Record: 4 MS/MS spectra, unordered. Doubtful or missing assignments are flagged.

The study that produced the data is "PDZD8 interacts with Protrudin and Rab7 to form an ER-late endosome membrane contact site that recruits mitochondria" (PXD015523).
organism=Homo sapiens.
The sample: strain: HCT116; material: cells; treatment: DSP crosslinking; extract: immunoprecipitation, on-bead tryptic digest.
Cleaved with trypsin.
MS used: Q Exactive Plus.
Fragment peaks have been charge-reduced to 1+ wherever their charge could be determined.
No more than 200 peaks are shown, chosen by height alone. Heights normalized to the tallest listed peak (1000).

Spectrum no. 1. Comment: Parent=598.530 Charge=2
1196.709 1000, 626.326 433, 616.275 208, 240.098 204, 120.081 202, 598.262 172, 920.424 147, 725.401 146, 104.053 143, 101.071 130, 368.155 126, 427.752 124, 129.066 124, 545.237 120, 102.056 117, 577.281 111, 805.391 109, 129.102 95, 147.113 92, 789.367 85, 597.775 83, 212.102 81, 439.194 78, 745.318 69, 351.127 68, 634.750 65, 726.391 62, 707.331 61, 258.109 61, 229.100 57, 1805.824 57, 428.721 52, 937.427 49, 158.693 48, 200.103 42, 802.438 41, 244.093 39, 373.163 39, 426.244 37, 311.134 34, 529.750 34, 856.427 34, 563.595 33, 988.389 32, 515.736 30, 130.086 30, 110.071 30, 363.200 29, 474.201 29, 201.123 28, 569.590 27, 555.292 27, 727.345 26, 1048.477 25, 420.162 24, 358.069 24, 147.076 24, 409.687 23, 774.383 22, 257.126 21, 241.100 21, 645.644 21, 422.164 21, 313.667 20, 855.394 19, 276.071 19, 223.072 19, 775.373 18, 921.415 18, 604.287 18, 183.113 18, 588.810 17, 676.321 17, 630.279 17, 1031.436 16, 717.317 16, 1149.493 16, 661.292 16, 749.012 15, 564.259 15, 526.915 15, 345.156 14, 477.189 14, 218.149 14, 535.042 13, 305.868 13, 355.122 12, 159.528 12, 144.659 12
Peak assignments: no ion series assigned
Rank 1: unassigned

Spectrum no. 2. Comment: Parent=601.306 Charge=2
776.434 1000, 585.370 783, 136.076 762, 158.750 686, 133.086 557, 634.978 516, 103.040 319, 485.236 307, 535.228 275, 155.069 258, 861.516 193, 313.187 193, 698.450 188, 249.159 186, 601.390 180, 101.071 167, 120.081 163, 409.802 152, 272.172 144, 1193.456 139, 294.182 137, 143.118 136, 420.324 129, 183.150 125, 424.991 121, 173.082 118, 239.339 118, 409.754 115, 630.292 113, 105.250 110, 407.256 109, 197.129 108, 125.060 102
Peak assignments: no ion series assigned
Rank 1: unassigned

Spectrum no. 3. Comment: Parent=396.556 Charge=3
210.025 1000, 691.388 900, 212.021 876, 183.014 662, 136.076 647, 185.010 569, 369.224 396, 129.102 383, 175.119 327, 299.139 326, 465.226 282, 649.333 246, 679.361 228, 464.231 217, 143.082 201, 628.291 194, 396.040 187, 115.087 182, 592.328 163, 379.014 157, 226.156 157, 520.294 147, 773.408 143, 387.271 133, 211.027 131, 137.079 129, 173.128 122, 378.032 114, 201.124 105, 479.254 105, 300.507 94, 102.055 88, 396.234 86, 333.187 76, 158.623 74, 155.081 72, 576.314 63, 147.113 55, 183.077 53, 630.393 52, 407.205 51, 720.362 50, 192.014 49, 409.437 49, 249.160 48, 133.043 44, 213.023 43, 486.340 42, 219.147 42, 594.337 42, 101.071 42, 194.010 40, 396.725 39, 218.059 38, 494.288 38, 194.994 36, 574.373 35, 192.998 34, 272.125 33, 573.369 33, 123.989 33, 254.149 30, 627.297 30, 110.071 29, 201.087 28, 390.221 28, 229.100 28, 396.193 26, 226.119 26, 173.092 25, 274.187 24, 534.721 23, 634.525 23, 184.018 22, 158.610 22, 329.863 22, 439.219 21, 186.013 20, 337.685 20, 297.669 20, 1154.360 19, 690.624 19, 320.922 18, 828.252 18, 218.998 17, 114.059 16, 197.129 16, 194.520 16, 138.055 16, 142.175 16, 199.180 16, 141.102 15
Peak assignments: no ion series assigned
Rank 1: not identified

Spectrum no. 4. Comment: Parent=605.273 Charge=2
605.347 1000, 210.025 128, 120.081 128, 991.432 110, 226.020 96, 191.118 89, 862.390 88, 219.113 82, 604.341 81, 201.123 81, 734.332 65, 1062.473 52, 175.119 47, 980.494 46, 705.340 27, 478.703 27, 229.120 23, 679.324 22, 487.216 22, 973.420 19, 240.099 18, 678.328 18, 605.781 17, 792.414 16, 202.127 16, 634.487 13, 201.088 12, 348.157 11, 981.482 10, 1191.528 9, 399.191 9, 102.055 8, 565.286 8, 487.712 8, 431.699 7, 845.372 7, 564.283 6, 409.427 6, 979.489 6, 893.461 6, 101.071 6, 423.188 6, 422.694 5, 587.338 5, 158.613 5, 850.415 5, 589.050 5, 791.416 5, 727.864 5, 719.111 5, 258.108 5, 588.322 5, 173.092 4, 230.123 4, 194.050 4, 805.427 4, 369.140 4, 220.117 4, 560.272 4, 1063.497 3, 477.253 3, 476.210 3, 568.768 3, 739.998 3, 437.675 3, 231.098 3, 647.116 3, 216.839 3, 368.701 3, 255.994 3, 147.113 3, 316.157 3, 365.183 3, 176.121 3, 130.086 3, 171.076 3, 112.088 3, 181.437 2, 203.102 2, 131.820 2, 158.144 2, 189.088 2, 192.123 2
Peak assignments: no ion series assigned
Rank 1: no reliable match